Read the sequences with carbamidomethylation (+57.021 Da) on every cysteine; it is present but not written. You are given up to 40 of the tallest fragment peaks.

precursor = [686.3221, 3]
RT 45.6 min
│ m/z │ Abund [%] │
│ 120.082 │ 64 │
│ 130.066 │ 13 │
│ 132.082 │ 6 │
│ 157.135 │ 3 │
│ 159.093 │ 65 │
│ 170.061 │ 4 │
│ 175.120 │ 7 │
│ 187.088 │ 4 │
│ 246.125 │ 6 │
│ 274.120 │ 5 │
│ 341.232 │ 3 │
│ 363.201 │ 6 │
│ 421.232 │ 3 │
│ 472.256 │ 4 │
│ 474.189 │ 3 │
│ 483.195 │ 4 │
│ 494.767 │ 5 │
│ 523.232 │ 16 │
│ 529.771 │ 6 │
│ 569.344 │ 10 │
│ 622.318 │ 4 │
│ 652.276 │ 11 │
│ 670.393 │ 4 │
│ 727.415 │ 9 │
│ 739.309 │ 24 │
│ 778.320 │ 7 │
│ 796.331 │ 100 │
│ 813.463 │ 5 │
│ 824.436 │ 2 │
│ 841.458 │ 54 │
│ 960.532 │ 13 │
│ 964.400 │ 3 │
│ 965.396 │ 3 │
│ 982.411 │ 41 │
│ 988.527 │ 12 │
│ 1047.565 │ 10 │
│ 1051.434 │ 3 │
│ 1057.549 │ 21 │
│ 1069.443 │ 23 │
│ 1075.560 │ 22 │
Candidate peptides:
#1 ALRLDTGNFSWGSECSTR - almost certain
Modified residues: only the fixed ones
Molecular formula: C86H133N27O30S
Calculated monoisotopic mass: 2055.9432 Da
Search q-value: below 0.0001
Observed mass: 2055.944 Da
Residues whose order the peaks leave open: A1-R3, L4-D5, S16-T17
Fragment annotation: Imm-F = 120.082, a2 = 157.135, Imm-W = 159.093, y1 = 175.120, int. SW-CO = 246.125, int. SW = 274.120, b3 = 341.232, y3 = 363.201, b8++ = 421.232, y8-NH3++ = 483.195, b9++ = 494.767, y4 = 523.232, b10-NH3++ = 529.771, b5 = 569.344, b11-H2O++ = 622.318, y5 = 652.276, b6 = 670.393, b7 = 727.415, y6 = 739.309, y7-H2O = 778.320, y7 = 796.331, a8 = 813.463, b8-NH3 = 824.436, b8 = 841.458, a9 = 960.532, y8-H2O = 964.400, y8-H2O M+1 = 965.396, y8 = 982.411, b9 = 988.527, a10 = 1047.565, y9-H2O = 1051.434, b10-H2O = 1057.549, y9 = 1069.443, b10 = 1075.560

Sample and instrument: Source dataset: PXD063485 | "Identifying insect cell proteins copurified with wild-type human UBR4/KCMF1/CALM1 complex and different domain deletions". The sample material stems from Trichoplusia ni. Sample conditions: strain: High Five cells; material: purified recombinant human UBR4/KCMF1/CALM1 complex with copurified insect proteins; extract: HisTrap affinity and size-exclusion purification. The digesting enzyme was trypsin. MS2 spectra: HCD, acquired on Orbitrap Exploris 480.